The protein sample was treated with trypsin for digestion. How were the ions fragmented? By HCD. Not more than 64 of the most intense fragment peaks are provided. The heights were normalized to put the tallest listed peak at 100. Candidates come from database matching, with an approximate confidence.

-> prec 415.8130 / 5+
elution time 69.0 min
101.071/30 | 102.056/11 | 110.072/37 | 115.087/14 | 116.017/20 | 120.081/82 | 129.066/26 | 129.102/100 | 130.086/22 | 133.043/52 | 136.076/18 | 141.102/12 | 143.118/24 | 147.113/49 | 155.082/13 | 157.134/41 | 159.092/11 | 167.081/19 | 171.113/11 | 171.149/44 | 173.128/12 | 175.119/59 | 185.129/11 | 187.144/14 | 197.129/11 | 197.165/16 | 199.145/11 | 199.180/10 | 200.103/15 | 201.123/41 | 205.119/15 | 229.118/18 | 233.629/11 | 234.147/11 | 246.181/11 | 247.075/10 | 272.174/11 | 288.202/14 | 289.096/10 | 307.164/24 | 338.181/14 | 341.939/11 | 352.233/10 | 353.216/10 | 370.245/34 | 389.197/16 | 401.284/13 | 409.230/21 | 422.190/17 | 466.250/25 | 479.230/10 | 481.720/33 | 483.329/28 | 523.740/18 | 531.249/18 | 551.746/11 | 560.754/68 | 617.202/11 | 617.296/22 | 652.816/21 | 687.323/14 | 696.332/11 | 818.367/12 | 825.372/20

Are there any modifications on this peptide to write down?
Yes, it carries carbamidomethylation on C5.

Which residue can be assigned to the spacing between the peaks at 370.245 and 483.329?
Spacing 113.084 -> leucine or isoleucine (L/I), residue mass 113.084.

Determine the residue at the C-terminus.
Arginine, written R.

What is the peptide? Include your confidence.
#1 KQLLC(cam)GAAIGTHEDDKYR | firm

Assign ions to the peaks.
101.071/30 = immonium Q | 102.056/11 = immonium E | 110.072/37 = immonium H | 115.087/14 = ? | 116.017/20 = ? | 120.081/82 = b2-H2O++ | 129.066/26 = ? | 129.102/100 = ? | 130.086/22 = ? | 133.043/52 = immonium C(cam) | 136.076/18 = immonium Y | 141.102/12 = ? | 143.118/24 = ? | 147.113/49 = ? | 155.082/13 = ? | 157.134/41 = ? | 159.092/11 = ? | 167.081/19 = ? | 171.113/11 = ? | 171.149/44 = ? | 173.128/12 = ? | 175.119/59 = y1 | 185.129/11 = ? | 187.144/14 = ? | 197.129/11 = ? | 197.165/16 = ? | 199.145/11 = ? | 199.180/10 = ? | 200.103/15 = internal GAA | 201.123/41 = ? | 205.119/15 = ? | 229.118/18 = ? | 233.629/11 = ? | 234.147/11 = ? | 246.181/11 = ? | 247.075/10 = ? | 272.174/11 = ? | 288.202/14 = ? | 289.096/10 = internal C(cam)GA | 307.164/24 = ? | 338.181/14 = y2 | 341.939/11 = ? | 352.233/10 = b3-H2O | 353.216/10 = b3-NH3 | 370.245/34 = b3 | 389.197/16 = ? | 401.284/13 = ? | 409.230/21 = ? | 422.190/17 = ? | 466.250/25 = ? | 479.230/10 = ? | 481.720/33 = y7++ | 483.329/28 = b4 | 523.740/18 = ? | 531.249/18 = ? | 551.746/11 = y9-H2O++ | 560.754/68 = y9++ | 617.202/11 = ? | 617.296/22 = y10++ | 652.816/21 = y11++ | 687.323/14 = ? | 696.332/11 = y5 | 818.367/12 = ? | 825.372/20 = y6

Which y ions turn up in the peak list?
y1, y2, y5, y6, y7, y9, y10 and y11.